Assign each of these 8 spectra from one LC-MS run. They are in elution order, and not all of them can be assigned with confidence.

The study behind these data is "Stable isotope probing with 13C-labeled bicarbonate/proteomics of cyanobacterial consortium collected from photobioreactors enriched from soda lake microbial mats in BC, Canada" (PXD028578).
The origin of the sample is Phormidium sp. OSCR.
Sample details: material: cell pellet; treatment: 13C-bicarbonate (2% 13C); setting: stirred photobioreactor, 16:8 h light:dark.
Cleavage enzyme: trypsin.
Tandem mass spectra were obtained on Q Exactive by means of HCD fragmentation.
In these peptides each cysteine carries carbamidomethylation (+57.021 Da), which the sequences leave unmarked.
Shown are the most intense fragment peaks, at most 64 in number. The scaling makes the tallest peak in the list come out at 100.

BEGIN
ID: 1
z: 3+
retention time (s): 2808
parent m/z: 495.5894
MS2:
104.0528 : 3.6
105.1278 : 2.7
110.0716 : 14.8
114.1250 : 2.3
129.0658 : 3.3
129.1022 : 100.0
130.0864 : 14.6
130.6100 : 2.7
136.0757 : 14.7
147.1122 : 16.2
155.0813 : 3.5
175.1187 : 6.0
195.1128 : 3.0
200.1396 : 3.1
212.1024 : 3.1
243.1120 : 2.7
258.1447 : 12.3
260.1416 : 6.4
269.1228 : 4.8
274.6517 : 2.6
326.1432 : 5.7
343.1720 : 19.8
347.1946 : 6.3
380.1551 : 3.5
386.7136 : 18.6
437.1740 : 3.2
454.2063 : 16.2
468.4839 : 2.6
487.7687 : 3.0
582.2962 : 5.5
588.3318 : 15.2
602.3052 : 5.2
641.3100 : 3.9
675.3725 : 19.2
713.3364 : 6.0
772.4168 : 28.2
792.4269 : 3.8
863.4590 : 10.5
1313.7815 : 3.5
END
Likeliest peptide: MKPGGGGQPSGALAEK - strong, 90%
PTMs: none | Error: +0.7 ppm | Bonds covered: 5 of 15 | Cleavage: one end was not made by the enzyme
What each peak is: y1-H2O at 129.1022 | y8 at 772.4168 | y8^2 at 386.7136 | b5-NH3 at 454.2063 | y1 at 147.1122 | y6 at 588.3318 | y1-NH3 at 130.0864 | y2-H2O at 258.1447 | b2 at 260.1416 | y3 at 347.1946 | b8 at 713.3364 | internal-PGGGG at 326.1432 | internal-PGGG at 269.1228 | immonium M at 104.0528 | internal-PG at 155.0813 | internal-GA at 129.0658 | internal-PGG at 212.1024 | b2-NH3 at 243.1120

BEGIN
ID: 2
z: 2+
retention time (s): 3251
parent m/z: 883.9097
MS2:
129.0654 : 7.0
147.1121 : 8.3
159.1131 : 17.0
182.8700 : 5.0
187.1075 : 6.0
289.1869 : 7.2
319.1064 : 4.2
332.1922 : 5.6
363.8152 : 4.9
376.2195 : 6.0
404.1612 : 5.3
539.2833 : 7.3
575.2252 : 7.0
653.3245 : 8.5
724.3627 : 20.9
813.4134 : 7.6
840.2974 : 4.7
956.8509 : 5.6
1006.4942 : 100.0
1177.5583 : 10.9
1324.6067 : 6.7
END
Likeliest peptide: SVAGQM[+15.9949]GNPGQANYSAAK - very strong, 99%
PTMs: oxidation on M6 | Error: -0.3 ppm | Bonds covered: 9 of 17 | Cleavage: one end was not made by the enzyme
What each peak is: y10 at 1006.4942 | y7 at 724.3627 | a2 at 159.1131 | y12 at 1177.5583 | y6 at 653.3245 | y1 at 147.1121 | y5 at 539.2833 | y3 at 289.1869 | internal-AG at 129.0654 | b2 at 187.1075 | y4 at 376.2195 | internal-AGQM[+15.9949] at 404.1612 | internal-M[+15.9949]GN at 319.1064

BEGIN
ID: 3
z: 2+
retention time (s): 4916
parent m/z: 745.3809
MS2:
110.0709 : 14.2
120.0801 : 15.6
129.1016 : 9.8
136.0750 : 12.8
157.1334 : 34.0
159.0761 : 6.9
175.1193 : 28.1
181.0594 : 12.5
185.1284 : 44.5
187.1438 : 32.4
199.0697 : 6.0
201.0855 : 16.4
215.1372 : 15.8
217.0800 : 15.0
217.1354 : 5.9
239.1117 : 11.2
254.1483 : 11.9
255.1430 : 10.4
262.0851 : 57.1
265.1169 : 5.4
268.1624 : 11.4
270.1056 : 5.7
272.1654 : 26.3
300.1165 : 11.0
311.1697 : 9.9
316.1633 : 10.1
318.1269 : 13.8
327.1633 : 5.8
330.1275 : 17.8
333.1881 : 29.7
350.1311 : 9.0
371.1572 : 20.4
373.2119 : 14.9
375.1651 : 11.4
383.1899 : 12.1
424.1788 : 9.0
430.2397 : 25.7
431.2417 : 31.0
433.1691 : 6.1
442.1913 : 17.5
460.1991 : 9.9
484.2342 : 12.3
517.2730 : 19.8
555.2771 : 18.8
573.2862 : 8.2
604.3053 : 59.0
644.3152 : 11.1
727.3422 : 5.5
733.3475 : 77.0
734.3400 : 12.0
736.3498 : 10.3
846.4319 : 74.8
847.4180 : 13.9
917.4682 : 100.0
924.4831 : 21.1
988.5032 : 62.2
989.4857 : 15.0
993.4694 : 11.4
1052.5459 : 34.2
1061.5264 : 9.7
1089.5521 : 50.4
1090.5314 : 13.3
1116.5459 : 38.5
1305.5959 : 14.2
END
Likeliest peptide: LASETAALESGSSPR[+14.0157] - very weak, 25%
What each peak is: y9 at 917.4682 | y7 at 733.3475 | y8 at 846.4319 | y10 at 988.5032 | y6 at 604.3053 | y11 at 1089.5521 | b2 at 185.1284 | a2 at 157.1334 | y5 at 517.2730 | b6-H2O at 555.2771 | internal-SE at 217.0800 | internal-SET at 318.1269 | b4-H2O at 383.1899 | b3-H2O at 254.1483 | internal-SET-H2O at 300.1165 | b6 at 573.2862 | internal-AS at 159.0761 | internal-SE-H2O at 199.0697

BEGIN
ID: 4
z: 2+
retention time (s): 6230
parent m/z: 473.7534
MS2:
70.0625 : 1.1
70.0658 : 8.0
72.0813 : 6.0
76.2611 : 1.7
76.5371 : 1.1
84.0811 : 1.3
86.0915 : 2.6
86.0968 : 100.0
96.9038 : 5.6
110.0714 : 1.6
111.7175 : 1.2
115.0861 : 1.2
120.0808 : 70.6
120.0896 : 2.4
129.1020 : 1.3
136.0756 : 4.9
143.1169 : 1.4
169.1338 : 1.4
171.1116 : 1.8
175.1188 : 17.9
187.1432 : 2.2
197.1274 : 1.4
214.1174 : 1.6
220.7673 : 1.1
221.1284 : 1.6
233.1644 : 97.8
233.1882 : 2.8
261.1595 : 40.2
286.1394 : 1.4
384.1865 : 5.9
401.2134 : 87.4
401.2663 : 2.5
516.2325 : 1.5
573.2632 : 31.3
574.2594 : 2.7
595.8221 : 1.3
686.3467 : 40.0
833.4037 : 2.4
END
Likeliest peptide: not identified

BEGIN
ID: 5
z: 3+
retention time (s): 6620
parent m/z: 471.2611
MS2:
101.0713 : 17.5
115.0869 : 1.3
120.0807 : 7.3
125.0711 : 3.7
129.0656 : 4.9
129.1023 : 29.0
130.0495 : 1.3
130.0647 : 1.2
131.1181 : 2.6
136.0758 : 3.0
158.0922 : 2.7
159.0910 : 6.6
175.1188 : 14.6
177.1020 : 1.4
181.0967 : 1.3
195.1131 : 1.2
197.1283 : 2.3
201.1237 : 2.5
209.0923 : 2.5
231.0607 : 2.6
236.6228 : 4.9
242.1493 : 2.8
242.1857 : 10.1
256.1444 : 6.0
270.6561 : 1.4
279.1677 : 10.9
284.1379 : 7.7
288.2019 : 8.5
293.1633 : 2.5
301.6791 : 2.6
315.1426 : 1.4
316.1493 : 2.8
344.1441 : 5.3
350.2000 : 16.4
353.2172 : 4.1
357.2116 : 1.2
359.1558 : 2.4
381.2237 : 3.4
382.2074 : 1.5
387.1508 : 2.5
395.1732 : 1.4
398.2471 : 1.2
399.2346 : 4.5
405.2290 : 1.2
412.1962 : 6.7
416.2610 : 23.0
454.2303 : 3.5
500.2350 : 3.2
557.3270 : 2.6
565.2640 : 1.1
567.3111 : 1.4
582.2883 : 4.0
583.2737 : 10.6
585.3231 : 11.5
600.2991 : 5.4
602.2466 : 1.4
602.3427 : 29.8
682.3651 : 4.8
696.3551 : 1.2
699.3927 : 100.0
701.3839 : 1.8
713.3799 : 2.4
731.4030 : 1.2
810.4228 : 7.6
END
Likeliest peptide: LKN[+0.9840]DIQPWQLR - very strong, 98%
PTMs: deamidation on N3 | Error: -0.3 ppm | Bonds covered: 9 of 10
What each peak is: y5 at 699.3927 | y4 at 602.3427 | y3 at 416.2610 | immonium Q at 101.0713 | y5^2 at 350.2000 | y1 at 175.1188 | b5 at 585.3231 | b2 at 242.1857 | y2 at 288.2019 | internal-PW at 284.1379 | internal-QPW at 412.1962 | immonium W at 159.0910 | internal-PW-CO at 256.1444 | internal-N[+0.9840]DI at 344.1441 | b4^2 at 236.6228 | y5-NH3 at 682.3651 | y3-NH3 at 399.2346 | b4-H2O at 454.2303 | internal-IQ at 242.1493 | y1-NH3 at 158.0922 | a5 at 557.3270 | internal-N[+0.9840]D at 231.0607 | b5^2 at 293.1633 | b6 at 713.3799 | internal-KN[+0.9840]D at 359.1558 | internal-WQ at 315.1426 | b5-H2O at 567.3111 | b6-NH3 at 696.3551 | b3 at 357.2116 | y3-H2O at 398.2471

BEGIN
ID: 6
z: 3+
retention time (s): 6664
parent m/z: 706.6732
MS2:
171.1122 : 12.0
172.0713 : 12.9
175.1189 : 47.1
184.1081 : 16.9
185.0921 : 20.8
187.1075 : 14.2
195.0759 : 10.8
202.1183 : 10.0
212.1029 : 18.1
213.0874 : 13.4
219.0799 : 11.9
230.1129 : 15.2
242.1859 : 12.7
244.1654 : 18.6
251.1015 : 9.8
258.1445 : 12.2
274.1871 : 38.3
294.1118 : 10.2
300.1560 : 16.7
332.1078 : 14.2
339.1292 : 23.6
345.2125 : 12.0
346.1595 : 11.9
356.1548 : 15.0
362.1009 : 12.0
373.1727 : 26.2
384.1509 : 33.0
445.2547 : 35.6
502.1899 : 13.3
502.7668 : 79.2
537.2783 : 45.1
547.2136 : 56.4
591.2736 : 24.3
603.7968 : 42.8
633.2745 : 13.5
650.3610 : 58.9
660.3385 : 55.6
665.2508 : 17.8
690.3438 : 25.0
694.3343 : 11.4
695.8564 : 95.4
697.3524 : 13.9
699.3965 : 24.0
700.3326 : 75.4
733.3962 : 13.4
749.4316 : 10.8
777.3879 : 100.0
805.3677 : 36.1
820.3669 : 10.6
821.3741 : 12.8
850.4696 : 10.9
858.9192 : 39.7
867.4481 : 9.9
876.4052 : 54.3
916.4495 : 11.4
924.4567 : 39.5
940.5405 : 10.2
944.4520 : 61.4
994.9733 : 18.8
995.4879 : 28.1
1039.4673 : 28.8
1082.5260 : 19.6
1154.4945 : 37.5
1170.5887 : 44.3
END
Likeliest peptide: QTGNYYALSDDRGFVSPAR with an M+1 precursor - very strong, 99%
PTMs: none | Bonds covered: 11 of 18
What each peak is: y14^2 at 777.3879 | y13^2 at 695.8564 | y9^2 at 502.7668 | parent-H2O^3 at 700.3326 | y17^2 at 944.4520 | b5-NH3 at 547.2136 | y12^2 at 660.3385 | y1 at 175.1189 | y11^2 at 603.7968 | y15^2 at 858.9192 | y8^2 at 445.2547 | b4-NH3 at 384.1509 | internal-SP at 185.0921 | y18^2 at 994.9733 | b2-H2O at 212.1029 | b2 at 230.1129 | internal-VS at 187.1075 | y7 at 733.3962 | b2-NH3 at 213.0874 | internal-GN at 172.0713 | a2 at 202.1183

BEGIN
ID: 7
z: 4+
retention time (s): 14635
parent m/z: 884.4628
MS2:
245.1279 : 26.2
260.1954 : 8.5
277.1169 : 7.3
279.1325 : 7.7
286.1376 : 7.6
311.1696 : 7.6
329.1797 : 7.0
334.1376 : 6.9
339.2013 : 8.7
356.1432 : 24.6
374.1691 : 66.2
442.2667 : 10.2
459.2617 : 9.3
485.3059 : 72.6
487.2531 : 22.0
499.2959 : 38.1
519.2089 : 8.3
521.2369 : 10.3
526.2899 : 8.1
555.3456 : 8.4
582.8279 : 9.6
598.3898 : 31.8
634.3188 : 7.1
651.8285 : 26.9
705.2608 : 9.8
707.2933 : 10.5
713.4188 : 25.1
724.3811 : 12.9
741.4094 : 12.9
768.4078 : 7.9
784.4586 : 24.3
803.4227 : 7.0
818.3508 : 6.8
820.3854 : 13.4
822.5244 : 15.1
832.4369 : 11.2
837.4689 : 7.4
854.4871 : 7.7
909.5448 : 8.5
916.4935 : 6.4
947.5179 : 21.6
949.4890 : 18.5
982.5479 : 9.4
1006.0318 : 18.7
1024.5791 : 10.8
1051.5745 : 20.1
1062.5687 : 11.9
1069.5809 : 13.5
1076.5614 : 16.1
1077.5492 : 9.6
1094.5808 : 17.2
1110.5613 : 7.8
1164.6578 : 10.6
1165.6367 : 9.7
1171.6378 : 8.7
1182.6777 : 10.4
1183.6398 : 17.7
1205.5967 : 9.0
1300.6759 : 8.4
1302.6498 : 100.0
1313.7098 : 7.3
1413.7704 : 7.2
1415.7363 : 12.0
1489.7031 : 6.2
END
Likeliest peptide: ILNTLGELQSLMVGEFPFEIPEEYADLPQLK with an M+1 precursor - very strong, 99%
PTMs: none | Bonds covered: 18 of 30
What each peak is: y11 at 1302.6498 | y4 at 485.3059 | internal-EFP at 374.1691 | y5 at 598.3898 | y11^2 at 651.8285 | internal-FP at 245.1279 | y6 at 713.4188 | internal-PEE at 356.1432 | y7 at 784.4586 | internal-PFEI at 487.2531 | y8 at 947.5179 | b10-H2O at 1051.5745 | y9 at 1076.5614 | b10 at 1069.5809 | b7-NH3 at 724.3811 | b7 at 741.4094 | y12 at 1415.7363 | b11-H2O at 1164.6578 | b11 at 1182.6777 | internal-EFPF at 521.2369 | b4 at 442.2667 | b11-NH3 at 1165.6367 | b9 at 982.5479 | y10 at 1205.5967 | internal-LPQ at 339.2013 | y2 at 260.1954 | b5 at 555.3456 | internal-PEEY at 519.2089 | b8 at 854.4871 | internal-VGE at 286.1376 | internal-LNT-H2O at 311.1696 | b8-NH3 at 837.4689 | internal-EF at 277.1169 | b12 at 1313.7098 | internal-LNT at 329.1797 | internal-GEF at 334.1376

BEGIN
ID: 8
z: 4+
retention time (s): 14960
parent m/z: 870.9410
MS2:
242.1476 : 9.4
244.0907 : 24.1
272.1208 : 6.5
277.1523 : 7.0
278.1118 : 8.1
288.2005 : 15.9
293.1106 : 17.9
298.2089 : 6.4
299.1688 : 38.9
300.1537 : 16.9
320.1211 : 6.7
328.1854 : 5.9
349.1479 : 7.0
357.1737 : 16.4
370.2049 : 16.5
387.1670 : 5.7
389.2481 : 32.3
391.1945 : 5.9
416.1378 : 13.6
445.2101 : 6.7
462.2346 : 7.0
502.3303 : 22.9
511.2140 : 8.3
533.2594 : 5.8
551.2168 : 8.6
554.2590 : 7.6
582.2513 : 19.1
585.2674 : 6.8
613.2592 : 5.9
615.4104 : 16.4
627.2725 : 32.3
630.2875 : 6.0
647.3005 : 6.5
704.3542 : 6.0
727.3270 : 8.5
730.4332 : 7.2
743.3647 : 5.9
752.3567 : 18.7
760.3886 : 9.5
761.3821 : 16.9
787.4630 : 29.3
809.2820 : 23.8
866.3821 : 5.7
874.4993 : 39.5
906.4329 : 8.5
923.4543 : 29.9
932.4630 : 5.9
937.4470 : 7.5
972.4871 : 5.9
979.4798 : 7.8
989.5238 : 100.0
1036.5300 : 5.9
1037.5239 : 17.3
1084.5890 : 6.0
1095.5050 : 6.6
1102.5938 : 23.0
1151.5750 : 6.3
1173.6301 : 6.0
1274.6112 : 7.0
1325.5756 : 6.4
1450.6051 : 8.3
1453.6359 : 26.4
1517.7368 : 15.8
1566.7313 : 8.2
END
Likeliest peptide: YEFAAGLNACLDQIIALIDGGDAVDSGDLLTIR with an M+1 precursor - very strong, 99%
PTMs: only the fixed ones | Bonds covered: 16 of 32
What each peak is: y9 at 989.5238 | y8 at 874.4993 | internal-LNA at 299.1688 | y3 at 389.2481 | y7 at 787.4630 | b13 at 1453.6359 | internal-DQ at 244.0907 | y4 at 502.3303 | b5 at 582.2513 | b7 at 752.3567 | b2 at 293.1106 | y5 at 615.4104 | internal-LDQ at 357.1737 | y2 at 288.2005 | internal-QI at 242.1476 | b4 at 511.2140 | b14 at 1566.7313 | a5 at 554.2590 | b9 at 937.4470 | y6 at 730.4332 | b12 at 1325.5756 | internal-IIA at 298.2089 | y9-NH3 at 972.4871 | y15-H2O^2 at 743.3647